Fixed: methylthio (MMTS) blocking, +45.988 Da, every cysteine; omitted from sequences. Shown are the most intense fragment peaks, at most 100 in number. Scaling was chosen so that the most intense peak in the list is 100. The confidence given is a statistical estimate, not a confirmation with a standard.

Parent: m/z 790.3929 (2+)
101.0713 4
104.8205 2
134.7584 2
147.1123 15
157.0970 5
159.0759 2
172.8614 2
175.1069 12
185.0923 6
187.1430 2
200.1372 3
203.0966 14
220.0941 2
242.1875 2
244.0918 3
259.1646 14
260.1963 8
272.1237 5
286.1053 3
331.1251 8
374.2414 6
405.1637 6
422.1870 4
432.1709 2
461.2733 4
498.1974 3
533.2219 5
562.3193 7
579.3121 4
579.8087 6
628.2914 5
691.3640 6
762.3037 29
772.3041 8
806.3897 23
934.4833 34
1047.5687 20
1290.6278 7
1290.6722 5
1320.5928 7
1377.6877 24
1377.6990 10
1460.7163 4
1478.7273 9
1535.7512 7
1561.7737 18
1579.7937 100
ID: TTSDQLKDETSNLK, 0.99
Elemental formula: C64H110N18O28 | Mass error: -1.5 ppm | Backbone bonds with an ion: 13 of 13 | Precursor neutral mass: 1578.771 Da | Stretches of unproven order: none
Marked peaks:
mz,ion
101.0713,Q immonium
147.1123,y1
175.1069,a2
185.0923,b2-H2O
242.1875,y2-H2O
244.0918,internal DQ
260.1963,y2
272.1237,b3-H2O
331.1251,internal SDQ
374.2414,y3
405.1637,b4
432.1709,internal TSDQ
461.2733,y4
533.2219,b5
562.3193,y5
579.3121,y10-H2O++
579.8087,y10-NH3++
628.2914,b6-H2O
691.3640,y6
806.3897,y7
934.4833,y8
1047.5687,y9
1290.6722,y11
1320.5928,b12
1377.6877,y12
1460.7163,y13-H2O
1478.7273,y13

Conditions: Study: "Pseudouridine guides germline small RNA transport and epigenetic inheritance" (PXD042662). The sample originates from Arabidopsis thaliana. Recorded for this sample: extract: anti-GFP immunoprecipitation. Peptides were generated by digestion with trypsin. Source instrument: Orbitrap Exploris 480.